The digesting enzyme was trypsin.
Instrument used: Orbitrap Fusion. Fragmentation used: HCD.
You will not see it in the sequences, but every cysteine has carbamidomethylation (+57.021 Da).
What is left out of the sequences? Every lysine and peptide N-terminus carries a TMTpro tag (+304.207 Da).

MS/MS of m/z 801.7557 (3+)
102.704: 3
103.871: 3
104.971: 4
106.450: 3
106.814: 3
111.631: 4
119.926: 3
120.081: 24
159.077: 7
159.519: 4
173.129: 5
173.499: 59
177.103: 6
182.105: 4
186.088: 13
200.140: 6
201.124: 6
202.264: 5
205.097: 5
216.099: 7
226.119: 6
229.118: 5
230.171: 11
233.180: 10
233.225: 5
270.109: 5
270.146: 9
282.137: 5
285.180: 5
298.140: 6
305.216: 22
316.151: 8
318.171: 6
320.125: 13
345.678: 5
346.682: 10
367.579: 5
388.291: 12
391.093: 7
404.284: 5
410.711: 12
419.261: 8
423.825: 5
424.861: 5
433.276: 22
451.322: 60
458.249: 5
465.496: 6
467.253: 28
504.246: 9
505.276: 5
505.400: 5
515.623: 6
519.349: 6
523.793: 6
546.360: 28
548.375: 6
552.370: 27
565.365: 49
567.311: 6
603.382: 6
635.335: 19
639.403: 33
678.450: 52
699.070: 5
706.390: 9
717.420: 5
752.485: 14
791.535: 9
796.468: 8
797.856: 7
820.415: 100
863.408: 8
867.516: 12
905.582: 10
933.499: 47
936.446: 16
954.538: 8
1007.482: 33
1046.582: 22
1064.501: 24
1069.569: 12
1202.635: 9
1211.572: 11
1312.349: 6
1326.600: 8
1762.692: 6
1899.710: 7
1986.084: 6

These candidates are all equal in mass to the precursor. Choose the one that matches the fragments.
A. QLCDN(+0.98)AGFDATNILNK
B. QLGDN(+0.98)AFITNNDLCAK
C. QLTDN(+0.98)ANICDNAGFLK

It's A: QLCDN(+0.98)AGFDATNILNK. Matched b and y ions: 13 for A, 4 for B and 3 for C.

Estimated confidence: 0.98
Assignments:
* 451.322 = y1
* 678.450 = y3
* 565.365 = y2
* 1007.482 = b6
* 546.360 = b2
* 120.081 = immonium F
* 1064.501 = b7
* 433.276 = b1
* 305.216 = intact tag
* 936.446 = b5
* 320.125 = int(GFD)
* 1211.572 = b8
* 905.582 = y5
* 791.535 = y4
* 706.390 = b3
* 1326.600 = b9
* 391.093 = int(CDN(+0.98))